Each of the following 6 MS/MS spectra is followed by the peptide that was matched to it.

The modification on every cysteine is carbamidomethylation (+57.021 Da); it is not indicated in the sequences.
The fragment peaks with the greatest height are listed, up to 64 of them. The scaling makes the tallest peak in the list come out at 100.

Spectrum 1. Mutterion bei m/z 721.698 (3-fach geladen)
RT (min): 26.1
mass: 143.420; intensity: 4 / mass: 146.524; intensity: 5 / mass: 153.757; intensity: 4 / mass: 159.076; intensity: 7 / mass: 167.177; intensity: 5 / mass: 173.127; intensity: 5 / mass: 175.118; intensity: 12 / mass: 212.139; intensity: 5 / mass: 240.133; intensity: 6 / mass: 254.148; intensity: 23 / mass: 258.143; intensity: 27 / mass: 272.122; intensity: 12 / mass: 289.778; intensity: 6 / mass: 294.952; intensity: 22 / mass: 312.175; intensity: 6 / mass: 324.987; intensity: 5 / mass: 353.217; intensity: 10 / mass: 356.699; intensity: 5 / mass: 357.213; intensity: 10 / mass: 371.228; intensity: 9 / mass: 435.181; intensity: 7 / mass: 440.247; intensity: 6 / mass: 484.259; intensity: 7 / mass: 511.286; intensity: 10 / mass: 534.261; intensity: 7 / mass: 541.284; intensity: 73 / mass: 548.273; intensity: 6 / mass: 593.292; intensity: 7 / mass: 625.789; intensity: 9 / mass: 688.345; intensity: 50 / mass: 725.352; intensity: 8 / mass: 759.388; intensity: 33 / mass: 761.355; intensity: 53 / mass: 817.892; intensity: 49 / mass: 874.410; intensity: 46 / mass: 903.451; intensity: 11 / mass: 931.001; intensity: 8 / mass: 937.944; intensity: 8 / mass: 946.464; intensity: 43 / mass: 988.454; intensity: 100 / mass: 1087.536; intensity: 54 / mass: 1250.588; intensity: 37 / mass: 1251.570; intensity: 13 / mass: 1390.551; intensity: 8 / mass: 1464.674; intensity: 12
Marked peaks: y1 at 175.12, y2 at 312.18, y4 at 484.26, y5 at 541.28, y6 at 688.35, y7 at 759.39, y8 at 874.41, y9 at 988.45, y10 at 1087.54, y11 at 1250.59, y11(2+) at 625.79, y13 at 1464.67, y14(2+) at 761.36, y15(2+) at 817.89, y17(2+) at 946.46, b2 at 159.08, y17-NH3(2+) at 937.94, b3-H2O at 254.15, b5-H2O at 511.29, SK(+42.01)-H2O internal at 240.13, SK(+42.01) internal at 258.14, GDV internal at 272.12, LSK(+42.01)-H2O internal at 353.22, LSK(+42.01) internal at 371.23
Peptide call: ASLSK(+42.01)LGDVYVNDAFGTAHR
Estimated probability: 0.98
Mods: acetylation on K5; Share of listed intensity explained: 82%; Stretches of unproven order: A1-S2, S4-K5, D8-V9, T17-A18

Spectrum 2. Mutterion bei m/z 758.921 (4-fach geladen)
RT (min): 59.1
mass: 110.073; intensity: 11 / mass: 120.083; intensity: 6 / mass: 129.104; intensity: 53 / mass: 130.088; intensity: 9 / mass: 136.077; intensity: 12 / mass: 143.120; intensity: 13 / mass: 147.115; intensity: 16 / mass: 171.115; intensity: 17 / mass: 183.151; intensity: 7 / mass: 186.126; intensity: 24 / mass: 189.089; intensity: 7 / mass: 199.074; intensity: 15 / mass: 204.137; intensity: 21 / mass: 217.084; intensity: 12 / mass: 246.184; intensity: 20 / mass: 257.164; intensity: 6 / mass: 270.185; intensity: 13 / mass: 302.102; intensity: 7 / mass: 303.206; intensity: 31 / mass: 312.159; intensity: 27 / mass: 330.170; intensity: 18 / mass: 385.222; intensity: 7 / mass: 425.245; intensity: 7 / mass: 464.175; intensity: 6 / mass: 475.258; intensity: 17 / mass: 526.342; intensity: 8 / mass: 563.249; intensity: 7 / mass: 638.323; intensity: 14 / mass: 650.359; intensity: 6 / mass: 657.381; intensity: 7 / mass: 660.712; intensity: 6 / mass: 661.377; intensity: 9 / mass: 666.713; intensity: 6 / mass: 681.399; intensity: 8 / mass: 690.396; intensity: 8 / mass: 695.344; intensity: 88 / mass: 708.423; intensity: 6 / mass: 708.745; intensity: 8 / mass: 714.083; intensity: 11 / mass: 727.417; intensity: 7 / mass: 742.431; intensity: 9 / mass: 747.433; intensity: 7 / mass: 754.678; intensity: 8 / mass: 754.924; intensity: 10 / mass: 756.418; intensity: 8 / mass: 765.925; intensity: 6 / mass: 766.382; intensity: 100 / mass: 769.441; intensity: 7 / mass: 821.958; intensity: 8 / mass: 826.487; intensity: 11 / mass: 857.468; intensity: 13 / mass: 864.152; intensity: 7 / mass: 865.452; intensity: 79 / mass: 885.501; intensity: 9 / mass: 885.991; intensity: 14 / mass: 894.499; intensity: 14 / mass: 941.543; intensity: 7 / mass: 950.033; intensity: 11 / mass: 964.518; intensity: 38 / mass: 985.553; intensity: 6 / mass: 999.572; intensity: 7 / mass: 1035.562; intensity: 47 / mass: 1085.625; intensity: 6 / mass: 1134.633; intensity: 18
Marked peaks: y1 at 147.12, y2 at 204.14, y3 at 303.21, y5 at 475.26, y6 at 638.32, y7 at 695.34, y8 at 766.38, y9 at 865.45, y10 at 964.52, y11 at 1035.56, y12 at 1134.63, y26(3+) at 864.15, b2 at 217.08, b3 at 330.17, b12(2+) at 650.36, b15(2+) at 821.96, b16(2+) at 857.47, b17(2+) at 885.99, b18(2+) at 950.03, b19(2+) at 999.57, b19(3+) at 666.71, b20(3+) at 690.40, y1-H2O at 129.10, y1-NH3 at 130.09, y2-H2O at 186.13, b2-H2O at 199.07, b3-H2O at 312.16, b4-H2O at 425.25, b14-H2O(2+) at 756.42, a2 at 189.09, precursor-NH3(4+) at 754.68, GI-CO internal at 143.12, GI internal at 171.12, AGK internal at 257.16, VAV internal at 270.19, Imm-Y at 136.08, precursor-NH3(4+)+i at 754.92
Peptide call: ESLIDGIKRATDVMIAGKVAVVAGYGDVGK
Estimated probability: 0.99
Mods: none; Share of listed intensity explained: 78%; From protein: Adenosylhomocysteinase (AHCY, P23526); Stretches of unproven order: E1-S2, D5-D12, V13-I15, G26-D27

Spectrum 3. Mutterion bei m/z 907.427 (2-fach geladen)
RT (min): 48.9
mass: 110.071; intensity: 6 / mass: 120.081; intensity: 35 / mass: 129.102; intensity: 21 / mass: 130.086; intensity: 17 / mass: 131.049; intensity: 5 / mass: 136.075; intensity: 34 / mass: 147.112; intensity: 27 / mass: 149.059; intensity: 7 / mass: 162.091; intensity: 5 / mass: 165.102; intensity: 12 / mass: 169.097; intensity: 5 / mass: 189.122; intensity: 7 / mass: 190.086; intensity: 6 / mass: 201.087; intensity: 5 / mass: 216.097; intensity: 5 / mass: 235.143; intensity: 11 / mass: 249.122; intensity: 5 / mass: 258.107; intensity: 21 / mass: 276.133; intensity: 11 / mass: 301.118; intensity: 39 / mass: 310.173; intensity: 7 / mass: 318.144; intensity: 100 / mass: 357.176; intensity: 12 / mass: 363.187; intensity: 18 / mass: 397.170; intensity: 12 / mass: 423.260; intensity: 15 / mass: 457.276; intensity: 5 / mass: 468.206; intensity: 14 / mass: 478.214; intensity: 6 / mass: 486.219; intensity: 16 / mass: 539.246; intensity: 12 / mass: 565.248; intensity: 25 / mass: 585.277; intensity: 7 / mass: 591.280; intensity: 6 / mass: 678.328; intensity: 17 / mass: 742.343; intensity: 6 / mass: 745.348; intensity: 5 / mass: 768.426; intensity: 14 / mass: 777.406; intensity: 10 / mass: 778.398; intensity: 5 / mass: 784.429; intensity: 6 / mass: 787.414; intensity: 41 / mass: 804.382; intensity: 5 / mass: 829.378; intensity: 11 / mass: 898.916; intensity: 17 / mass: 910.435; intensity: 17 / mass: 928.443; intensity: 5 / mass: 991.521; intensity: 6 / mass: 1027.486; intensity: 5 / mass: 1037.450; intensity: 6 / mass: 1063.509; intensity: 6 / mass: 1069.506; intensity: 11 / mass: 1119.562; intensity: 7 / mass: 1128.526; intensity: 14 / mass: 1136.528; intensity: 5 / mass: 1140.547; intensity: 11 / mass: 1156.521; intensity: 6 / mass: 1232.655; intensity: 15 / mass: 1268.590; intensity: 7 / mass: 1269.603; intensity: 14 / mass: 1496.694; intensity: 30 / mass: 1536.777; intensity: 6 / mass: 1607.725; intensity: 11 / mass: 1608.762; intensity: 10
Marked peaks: y1 at 147.11, y3 at 363.19, y4 at 478.21, y5 at 565.25, y6 at 678.33, y7 at 777.41, y9 at 1069.51, y10 at 1140.55, y12 at 1268.59, y14 at 1496.69, b1 at 190.09, b2 at 318.14, b7 at 745.35, b9 at 1037.45, b10 at 1136.53, y1-H2O at 129.10, y1-NH3 at 130.09, y15-NH3 at 1607.73, y15-NH3(2+) at 804.38, b2-NH3 at 301.12, b5-H2O at 585.28, a1 at 162.09, precursor-NH3(2+) at 898.92, QDL internal at 357.18, Imm-F at 120.08, Imm-Y at 136.08
Peptide call: (+42.01)-FQDLGAAYEVLSDSEK
Estimated probability: 0.99
Mods: acetylation on the N-terminus; Share of listed intensity explained: 56%; From protein: DnaJ homolog subfamily B member 11 (DNAJB11, Q9UBS4); Stretches of unproven order: D3-L4, G5-A6, Y8-E9, S14-E15

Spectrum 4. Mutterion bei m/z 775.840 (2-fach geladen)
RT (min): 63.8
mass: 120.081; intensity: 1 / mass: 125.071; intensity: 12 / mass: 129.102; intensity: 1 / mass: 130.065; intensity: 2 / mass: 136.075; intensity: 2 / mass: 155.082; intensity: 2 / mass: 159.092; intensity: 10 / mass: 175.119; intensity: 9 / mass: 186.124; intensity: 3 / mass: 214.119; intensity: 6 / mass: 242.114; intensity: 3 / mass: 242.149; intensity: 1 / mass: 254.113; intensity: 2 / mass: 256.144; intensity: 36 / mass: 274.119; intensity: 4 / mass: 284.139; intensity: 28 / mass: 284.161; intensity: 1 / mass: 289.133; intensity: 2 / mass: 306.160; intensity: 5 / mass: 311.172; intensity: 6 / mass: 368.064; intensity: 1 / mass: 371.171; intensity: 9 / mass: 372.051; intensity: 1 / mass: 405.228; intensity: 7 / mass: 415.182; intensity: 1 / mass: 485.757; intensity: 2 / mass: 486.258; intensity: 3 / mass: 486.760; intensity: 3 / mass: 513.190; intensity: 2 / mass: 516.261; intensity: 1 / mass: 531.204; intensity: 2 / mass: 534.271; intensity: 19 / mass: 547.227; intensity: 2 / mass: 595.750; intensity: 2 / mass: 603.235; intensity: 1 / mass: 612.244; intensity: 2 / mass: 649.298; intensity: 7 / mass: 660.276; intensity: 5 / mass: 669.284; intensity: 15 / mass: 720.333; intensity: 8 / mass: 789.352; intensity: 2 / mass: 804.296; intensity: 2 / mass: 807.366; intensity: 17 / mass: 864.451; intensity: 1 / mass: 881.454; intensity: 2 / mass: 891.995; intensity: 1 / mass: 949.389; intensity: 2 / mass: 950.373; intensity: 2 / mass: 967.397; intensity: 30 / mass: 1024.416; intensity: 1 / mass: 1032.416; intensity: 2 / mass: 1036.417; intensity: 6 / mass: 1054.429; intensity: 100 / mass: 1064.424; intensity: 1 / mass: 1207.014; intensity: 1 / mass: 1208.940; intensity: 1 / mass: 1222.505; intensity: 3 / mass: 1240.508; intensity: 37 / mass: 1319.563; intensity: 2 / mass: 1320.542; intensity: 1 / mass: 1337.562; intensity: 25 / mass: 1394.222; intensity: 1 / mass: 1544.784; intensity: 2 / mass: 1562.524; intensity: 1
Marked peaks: y1 at 175.12, y2 at 306.16, y3 at 405.23, y4 at 534.27, y5 at 649.30, y6 at 720.33, y7 at 807.37, y8 at 967.40, y9 at 1054.43, y10 at 1240.51, y11 at 1337.56, y11(2+) at 669.28, b2 at 214.12, b3 at 311.17, y2-NH3 at 289.13, y4-H2O at 516.26, y7-H2O at 789.35, y8-H2O at 949.39, y8-NH3 at 950.37, y9-H2O at 1036.42, y10-H2O at 1222.51, y10-NH3(2+) at 612.24, y11-H2O at 1319.56, y11-NH3 at 1320.54, y11-H2O(2+) at 660.28, a2 at 186.12, PW-CO internal at 256.14, WS internal at 274.12, PW internal at 284.14, PWS internal at 371.17, ADEV internal at 415.18, PWSC internal at 531.20, Imm-W at 159.09
Peptide call: (+43.01)-GLPWSCSADEVMR
Estimated probability: 0.99
Mods: carbamylation on the N-terminus; Share of listed intensity explained: 87%; From protein: Heterogeneous nuclear ribonucleoprotein H2 (HNRNPH2, P55795); Stretches of unproven order: G1-L2

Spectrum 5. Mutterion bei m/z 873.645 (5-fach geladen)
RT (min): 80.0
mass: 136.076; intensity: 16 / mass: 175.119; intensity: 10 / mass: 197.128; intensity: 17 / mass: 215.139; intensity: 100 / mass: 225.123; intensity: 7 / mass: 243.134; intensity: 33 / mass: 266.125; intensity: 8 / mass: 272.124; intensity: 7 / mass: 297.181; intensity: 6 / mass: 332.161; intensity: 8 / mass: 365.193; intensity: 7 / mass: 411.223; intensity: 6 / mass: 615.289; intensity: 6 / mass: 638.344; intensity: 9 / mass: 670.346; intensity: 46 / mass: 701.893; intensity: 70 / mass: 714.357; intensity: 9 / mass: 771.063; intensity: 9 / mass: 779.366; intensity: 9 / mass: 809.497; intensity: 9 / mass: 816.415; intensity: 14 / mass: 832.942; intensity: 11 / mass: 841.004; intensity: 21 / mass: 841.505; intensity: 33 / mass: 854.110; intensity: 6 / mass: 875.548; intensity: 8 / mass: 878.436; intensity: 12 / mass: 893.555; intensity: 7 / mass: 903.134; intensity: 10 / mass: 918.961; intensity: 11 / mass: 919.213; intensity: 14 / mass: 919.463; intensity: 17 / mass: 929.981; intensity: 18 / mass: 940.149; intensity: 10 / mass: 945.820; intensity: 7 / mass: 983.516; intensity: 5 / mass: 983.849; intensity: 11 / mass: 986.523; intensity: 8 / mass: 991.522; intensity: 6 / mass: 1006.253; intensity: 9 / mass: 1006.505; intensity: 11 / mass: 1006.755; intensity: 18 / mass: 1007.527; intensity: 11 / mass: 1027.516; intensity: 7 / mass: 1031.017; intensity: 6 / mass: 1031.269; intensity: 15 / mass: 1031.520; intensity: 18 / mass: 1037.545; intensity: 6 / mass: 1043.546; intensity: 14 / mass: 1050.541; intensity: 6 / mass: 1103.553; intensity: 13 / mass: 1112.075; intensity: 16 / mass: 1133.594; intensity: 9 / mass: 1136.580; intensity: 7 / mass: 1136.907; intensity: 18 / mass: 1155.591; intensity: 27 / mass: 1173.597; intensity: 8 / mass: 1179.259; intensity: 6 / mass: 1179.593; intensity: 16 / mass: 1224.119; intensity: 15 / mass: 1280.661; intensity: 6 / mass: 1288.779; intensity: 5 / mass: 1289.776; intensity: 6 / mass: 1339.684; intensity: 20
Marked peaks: y1 at 175.12, y9 at 1133.59, y11(2+) at 701.89, y13(2+) at 832.94, y15(2+) at 929.98, y16(2+) at 986.52, y17(2+) at 1043.55, y18(2+) at 1112.08, y19(2+) at 1155.59, y20(2+) at 1224.12, y20(3+) at 816.42, y21(2+) at 1280.66, y21(3+) at 854.11, y22(3+) at 903.13, y23(3+) at 945.82, y24(3+) at 983.52, y27(3+) at 1103.55, y28(3+) at 1136.58, y29(3+) at 1179.26, b2 at 243.13, b17(2+) at 1027.52, b18(3+) at 714.36, b2-H2O at 225.12, b4-H2O at 411.22, b9-H2O at 1037.55, a2 at 215.14, HQ internal at 266.13, VHQ internal at 365.19, Imm-Y at 136.08, y24(3+)+i at 983.85, y28(3+)+i at 1136.91, y29(3+)+i at 1179.59
Peptide call: EIVSYVHQVCEALQFLHSHNIGHFDIRPENIIYQTR via the M+1 peak
Estimated probability: 0.90
Mods: only the fixed ones; Share of listed intensity explained: 56%; From protein: Titin (TTN, Q8WZ42); Stretches of unproven order: E1-I2, V3-H7, C10-A12, G22-H23, F24-D25, I26-R27, P28-T35

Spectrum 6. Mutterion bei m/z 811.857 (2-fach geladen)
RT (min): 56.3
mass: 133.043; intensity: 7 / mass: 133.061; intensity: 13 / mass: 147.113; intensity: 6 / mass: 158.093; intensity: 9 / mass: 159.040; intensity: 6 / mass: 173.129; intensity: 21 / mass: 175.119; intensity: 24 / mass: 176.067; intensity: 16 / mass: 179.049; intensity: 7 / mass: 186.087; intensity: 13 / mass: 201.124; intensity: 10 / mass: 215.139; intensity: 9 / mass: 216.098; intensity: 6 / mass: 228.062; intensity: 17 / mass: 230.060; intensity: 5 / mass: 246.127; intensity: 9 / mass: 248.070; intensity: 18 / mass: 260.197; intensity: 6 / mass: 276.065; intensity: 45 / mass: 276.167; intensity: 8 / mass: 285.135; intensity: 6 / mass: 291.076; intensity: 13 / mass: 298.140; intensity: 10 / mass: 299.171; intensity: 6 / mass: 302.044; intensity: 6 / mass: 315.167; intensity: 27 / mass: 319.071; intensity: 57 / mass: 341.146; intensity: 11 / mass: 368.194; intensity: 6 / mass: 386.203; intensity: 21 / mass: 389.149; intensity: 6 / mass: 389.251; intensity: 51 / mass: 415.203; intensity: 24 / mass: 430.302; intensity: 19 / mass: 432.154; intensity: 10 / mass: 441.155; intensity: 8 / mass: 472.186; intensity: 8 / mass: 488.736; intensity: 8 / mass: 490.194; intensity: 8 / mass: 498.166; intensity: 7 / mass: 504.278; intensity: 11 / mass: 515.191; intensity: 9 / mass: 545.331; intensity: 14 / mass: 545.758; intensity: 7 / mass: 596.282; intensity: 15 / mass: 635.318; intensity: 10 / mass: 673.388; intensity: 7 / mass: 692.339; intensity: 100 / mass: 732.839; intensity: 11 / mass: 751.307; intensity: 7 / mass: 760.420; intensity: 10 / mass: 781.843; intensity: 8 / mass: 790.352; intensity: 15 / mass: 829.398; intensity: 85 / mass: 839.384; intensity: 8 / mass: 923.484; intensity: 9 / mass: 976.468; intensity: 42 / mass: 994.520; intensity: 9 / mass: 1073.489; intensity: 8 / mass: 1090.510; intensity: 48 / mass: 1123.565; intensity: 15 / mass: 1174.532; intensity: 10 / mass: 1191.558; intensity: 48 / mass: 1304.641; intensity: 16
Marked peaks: y1 at 175.12, y2 at 276.17, y3 at 389.25, y4 at 504.28, y5 at 635.32, y6 at 692.34, y7 at 829.40, y7(2+) at 415.20, y8 at 976.47, y8(2+) at 488.74, y9 at 1090.51, y9(2+) at 545.76, y10 at 1191.56, y10(2+) at 596.28, y11 at 1304.64, y12(2+) at 732.84, b1 at 159.04, b2 at 319.07, b3 at 432.15, y1-NH3 at 158.09, y9-NH3 at 1073.49, y10-NH3 at 1174.53, b2-NH3 at 302.04, b4-H2O at 515.19, a2 at 291.08, LT internal at 215.14, TN internal at 216.10, FH internal at 285.14, HGMD internal at 441.16, Imm-C(cam) at 133.04
Peptide call: (+43.01)-N(+0.98)CLTNFHGMDLTR
Estimated probability: 0.99
Mods: carbamylation on the N-terminus and deamidation on N1; Share of listed intensity explained: 62%; From protein: Small ribosomal subunit protein eS1 (RPS3A, P61247); Stretches of unproven order: none

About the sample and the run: Source organism: Homo sapiens. Peptides were generated by digestion with trypsin. Fragmented by HCD.